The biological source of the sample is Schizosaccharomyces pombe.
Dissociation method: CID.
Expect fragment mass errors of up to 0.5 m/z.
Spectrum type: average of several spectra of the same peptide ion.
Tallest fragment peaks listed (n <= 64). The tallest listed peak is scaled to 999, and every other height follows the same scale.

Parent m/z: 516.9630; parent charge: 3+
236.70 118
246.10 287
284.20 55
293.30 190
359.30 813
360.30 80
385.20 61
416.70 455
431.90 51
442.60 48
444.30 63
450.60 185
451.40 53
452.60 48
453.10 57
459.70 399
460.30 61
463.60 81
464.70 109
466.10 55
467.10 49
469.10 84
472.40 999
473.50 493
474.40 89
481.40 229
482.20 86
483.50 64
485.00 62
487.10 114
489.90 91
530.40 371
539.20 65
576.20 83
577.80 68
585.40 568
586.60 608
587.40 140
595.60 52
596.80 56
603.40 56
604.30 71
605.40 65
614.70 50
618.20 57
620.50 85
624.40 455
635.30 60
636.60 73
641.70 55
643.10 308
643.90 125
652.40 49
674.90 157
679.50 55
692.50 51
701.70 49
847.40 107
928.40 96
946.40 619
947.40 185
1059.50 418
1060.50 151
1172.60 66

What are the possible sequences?
1. EATPITHDVLILAR	near certain, 99%

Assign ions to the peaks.
236.70 → y4(2+)
246.10 → y2
284.20 → b3-H2O
293.30 → y5(2+)
359.30 → y3
360.30 → y3 isotope
416.70 → y11(3+)
450.60 → y12(3+)
469.10 → y8(2+)
472.40 → y4
530.40 → b10-H2O(2+)
576.20 → y10(2+)
585.40 → y5
624.40 → y11(2+)
652.40 → b12(2+)
674.90 → y12(2+)
847.40 → b8-H2O
1172.60 → b11-H2O

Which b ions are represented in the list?
b12.